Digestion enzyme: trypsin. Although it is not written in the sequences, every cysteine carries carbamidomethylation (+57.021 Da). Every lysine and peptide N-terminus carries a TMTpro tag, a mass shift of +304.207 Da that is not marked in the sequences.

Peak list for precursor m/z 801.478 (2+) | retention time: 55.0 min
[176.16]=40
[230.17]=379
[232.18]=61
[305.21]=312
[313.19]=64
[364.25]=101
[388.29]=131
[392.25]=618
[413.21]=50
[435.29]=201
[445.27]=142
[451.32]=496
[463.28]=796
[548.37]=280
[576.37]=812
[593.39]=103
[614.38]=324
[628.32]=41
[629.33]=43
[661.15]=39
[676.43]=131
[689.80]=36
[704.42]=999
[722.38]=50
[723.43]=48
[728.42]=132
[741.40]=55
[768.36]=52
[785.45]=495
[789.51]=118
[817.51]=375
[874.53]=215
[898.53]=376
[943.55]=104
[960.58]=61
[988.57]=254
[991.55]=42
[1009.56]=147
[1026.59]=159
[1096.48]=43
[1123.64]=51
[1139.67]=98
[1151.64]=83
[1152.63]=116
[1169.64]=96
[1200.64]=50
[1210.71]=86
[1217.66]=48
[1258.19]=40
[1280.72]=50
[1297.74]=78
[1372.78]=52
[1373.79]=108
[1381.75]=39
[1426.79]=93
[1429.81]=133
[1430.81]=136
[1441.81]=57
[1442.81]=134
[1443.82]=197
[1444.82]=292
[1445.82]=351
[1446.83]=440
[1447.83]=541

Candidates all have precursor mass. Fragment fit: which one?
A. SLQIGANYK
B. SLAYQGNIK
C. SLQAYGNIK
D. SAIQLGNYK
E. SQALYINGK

Selected: D, SAIQLGNYK.

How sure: 99%
Peaks accounted for: 305.21 -> intact tag; 313.19 -> internal AIQ; 364.25 -> a1; 392.25 -> b1; 413.21 -> internal QLGN; 435.29 -> a2; 445.27 -> b2-H2O; 451.32 -> y1; 463.28 -> b2; 548.37 -> a3; 576.37 -> b3; 614.38 -> y2; 676.43 -> a4; 704.42 -> b4; 728.42 -> y3; 785.45 -> y4; 789.51 -> a5; 817.51 -> b5; 874.53 -> b6; 898.53 -> y5; 960.58 -> a7; 988.57 -> b7; 1009.56 -> y6-NH3; 1026.59 -> y6; 1123.64 -> a8; 1139.67 -> y7; 1151.64 -> b8; 1152.63 -> b8 iso1; 1210.71 -> y8